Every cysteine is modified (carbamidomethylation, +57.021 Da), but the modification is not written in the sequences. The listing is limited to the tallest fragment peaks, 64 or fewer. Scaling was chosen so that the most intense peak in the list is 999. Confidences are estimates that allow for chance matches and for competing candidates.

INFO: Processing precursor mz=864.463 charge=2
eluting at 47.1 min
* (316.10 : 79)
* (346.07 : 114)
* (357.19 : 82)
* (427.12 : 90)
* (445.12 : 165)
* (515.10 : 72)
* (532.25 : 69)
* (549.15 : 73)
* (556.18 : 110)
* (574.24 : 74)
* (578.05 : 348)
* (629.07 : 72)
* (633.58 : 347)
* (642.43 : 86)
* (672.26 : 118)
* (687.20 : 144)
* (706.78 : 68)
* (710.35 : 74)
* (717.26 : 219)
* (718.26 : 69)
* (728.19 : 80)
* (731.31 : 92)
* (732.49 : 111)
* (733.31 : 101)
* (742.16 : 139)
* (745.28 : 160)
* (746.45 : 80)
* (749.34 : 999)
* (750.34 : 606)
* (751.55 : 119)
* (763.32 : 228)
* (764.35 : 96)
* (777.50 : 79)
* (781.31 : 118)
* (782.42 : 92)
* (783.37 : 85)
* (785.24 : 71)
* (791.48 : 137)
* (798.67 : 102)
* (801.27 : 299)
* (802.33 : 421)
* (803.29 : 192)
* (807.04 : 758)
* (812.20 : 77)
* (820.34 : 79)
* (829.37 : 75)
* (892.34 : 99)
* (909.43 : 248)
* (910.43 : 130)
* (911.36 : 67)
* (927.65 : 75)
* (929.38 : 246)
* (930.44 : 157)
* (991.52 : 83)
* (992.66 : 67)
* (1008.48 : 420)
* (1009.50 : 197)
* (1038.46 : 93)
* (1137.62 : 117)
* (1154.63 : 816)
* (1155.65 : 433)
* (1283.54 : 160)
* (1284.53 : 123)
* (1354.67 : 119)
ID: DLSEEPKKENIAQVK
Match confidence: 99%
Modified residues: none | Chemical formula: C74H126N20O27 | Matched intensity: 39% | Cleavages seen: 8 of 14 | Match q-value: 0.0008 | Source protein: Fructose-bisphosphate aldolase (fba1, P36580) | Specificity: one end was not made by the enzyme | Residues whose order the peaks leave open: L2-S3, P6-K7, N10-A12, Q13-V14
Peak assignments:
* (316.10 : 79) [b3]
* (346.07 : 114) [unknown]
* (357.19 : 82) [unknown]
* (427.12 : 90) [y4-18 or b4-18]
* (445.12 : 165) [y4 or b4]
* (515.10 : 72) [unknown]
* (532.25 : 69) [unknown]
* (549.15 : 73) [unknown]
* (556.18 : 110) [b5-18]
* (574.24 : 74) [b5]
* (578.05 : 348) [y10^2]
* (629.07 : 72) [unknown]
* (633.58 : 347) [unknown]
* (642.43 : 86) [y11^2 or b11^2]
* (672.26 : 118) [y6]
* (687.20 : 144) [unknown]
* (706.78 : 68) [y12^2]
* (710.35 : 74) [unknown]
* (717.26 : 219) [unknown]
* (718.26 : 69) [unknown]
* (728.19 : 80) [unknown]
* (731.31 : 92) [unknown]
* (732.49 : 111) [unknown]
* (733.31 : 101) [unknown]
* (742.16 : 139) [unknown]
* (745.28 : 160) [unknown]
* (746.45 : 80) [unknown]
* (749.34 : 999) [unknown]
* (750.34 : 606) [unknown]
* (751.55 : 119) [unknown]
* (763.32 : 228) [unknown]
* (764.35 : 96) [unknown]
* (777.50 : 79) [unknown]
* (781.31 : 118) [b7-18]
* (782.42 : 92) [unknown]
* (783.37 : 85) [unknown]
* (785.24 : 71) [unknown]
* (791.48 : 137) [b14^2]
* (798.67 : 102) [unknown]
* (801.27 : 299) [y7]
* (802.33 : 421) [unknown]
* (803.29 : 192) [unknown]
* (807.04 : 758) [y14^2]
* (812.20 : 77) [unknown]
* (820.34 : 79) [unknown]
* (829.37 : 75) [unknown]
* (892.34 : 99) [unknown]
* (909.43 : 248) [unknown]
* (910.43 : 130) [unknown]
* (911.36 : 67) [unknown]
* (927.65 : 75) [unknown]
* (929.38 : 246) [y8]
* (930.44 : 157) [y8 M+1]
* (991.52 : 83) [unknown]
* (992.66 : 67) [unknown]
* (1008.48 : 420) [unknown]
* (1009.50 : 197) [unknown]
* (1038.46 : 93) [b9-18]
* (1137.62 : 117) [unknown]
* (1154.63 : 816) [y10]
* (1155.65 : 433) [y10 M+1]
* (1283.54 : 160) [b11 or y11]
* (1284.53 : 123) [unknown]
* (1354.67 : 119) [b12]

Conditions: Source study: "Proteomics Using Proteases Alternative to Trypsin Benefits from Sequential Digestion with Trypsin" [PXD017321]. Organism: Schizosaccharomyces pombe OY26. Conditions of this sample: strain: oy26; material: whole cell lysate; extract: in-gel digest with AspN. Proteolysis was carried out with Asp-N. Data were collected with CID fragmentation on LTQ Orbitrap Elite. Fragment tolerance: 0.5 m/z.